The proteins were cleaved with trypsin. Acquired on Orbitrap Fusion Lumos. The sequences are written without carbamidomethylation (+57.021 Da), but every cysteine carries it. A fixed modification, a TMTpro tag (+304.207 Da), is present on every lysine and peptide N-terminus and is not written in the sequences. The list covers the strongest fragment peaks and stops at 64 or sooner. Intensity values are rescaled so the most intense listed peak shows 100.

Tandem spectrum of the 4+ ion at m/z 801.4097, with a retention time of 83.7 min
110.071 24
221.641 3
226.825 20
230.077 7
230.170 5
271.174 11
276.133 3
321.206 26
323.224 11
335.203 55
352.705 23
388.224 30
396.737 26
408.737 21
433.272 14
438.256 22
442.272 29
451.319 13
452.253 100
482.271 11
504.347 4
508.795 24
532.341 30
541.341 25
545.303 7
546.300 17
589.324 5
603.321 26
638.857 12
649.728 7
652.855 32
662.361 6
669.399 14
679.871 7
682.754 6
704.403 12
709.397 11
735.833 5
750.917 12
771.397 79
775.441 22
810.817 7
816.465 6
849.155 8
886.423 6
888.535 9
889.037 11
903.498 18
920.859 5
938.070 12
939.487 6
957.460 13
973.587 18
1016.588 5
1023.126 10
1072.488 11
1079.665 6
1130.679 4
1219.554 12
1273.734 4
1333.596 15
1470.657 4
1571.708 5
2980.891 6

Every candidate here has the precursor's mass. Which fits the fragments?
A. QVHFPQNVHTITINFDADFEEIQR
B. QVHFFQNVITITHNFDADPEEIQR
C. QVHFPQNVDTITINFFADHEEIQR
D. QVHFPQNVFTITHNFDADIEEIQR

Answer: B

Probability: 99%
Ions assigned: 110.07 immonium H | 276.13 int. FQ | 335.20 b3(2+) | 408.74 b4(2+) | 433.27 b1 | 482.27 b5(2+) | 504.35 a2 | 532.34 b2 | 545.30 y4 | 546.30 b6(2+) | 603.32 b7(2+) | 652.86 b8(2+) | 669.40 b3 | 709.40 b9(2+) | 735.83 y12(2+) | 750.92 b10-H2O(2+) | 771.40 y6 | 816.47 b4 | 886.42 y7 | 957.46 y8 | 1072.49 y9 | 1219.55 y10 | 1333.60 y11 | 1470.66 y12 | 1571.71 y13